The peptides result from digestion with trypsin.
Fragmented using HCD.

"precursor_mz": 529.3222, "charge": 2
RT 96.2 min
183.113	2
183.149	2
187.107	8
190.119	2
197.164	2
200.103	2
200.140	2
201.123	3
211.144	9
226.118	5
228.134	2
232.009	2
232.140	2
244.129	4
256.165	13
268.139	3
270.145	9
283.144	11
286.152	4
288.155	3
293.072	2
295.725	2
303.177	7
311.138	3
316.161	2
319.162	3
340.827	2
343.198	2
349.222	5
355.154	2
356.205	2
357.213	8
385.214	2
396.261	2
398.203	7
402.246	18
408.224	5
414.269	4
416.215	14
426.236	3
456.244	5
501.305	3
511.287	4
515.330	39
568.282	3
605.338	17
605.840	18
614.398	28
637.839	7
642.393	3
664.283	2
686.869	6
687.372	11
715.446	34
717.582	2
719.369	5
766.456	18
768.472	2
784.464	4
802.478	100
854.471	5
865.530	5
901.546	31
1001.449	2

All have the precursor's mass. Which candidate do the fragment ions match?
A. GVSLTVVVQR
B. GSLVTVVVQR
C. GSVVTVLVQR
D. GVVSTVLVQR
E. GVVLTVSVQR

D, namely GVVSTVLVQR. How many b and y ions does each candidate match? 6 for A, 4 for B, 7 for C, 9 for D and 5 for E.

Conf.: secure, 99%
What each peak is: {"y2": 303.177, "y3": 402.246, "y4": 515.330, "y5": 614.398, "y6": 715.446, "y7": 802.478, "y8": 901.546, "b3": 256.165, "b4": 343.198, "y2-17": 286.152, "y6-18^2": 349.222, "y7-18": 784.464, "b5-18": 426.236, "TV-18 internal": 183.113, "VS internal": 187.107, "VQ-28 internal": 200.140, "TV internal": 201.123, "VQ internal": 228.134, "VST-18 internal": 270.145, "VST internal": 288.155}